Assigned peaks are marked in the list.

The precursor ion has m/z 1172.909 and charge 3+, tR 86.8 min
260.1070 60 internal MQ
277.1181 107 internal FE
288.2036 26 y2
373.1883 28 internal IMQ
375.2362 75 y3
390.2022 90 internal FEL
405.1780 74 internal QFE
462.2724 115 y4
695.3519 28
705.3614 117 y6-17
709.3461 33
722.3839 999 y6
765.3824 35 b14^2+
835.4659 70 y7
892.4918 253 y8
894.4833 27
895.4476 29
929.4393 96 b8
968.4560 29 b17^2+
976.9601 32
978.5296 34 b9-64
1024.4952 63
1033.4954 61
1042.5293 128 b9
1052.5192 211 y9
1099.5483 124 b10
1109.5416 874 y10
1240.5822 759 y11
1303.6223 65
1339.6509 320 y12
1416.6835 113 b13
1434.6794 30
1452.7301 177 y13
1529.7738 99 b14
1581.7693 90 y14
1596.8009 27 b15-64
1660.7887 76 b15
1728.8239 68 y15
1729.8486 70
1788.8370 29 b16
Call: LLTTESM[+15.9949]HIGPGYIMQFELVMGC[+57.0215]GLPYSSLR
Confidence: almost certain, 99%
Mods: oxidation on M7 and carbamidomethylation on C23
Chemical formula: C156H246N38O46S4
Monoisotopic mass: 3515.6961 Da
Share of listed intensity explained: 92%
Bond coverage: 19 of 30
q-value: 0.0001
Species: Dreissena polymorpha
Precursor neutral mass: 3515.705 Da
Order not shown by the fragments: L1-H8, P11-Y13, P26-Y27, L30-R31

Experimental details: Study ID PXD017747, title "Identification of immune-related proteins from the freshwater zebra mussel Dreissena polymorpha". Organism(s): Dreissena polymorpha. The proteins underwent trypsin digestion. Instrument used: Q Exactive HF.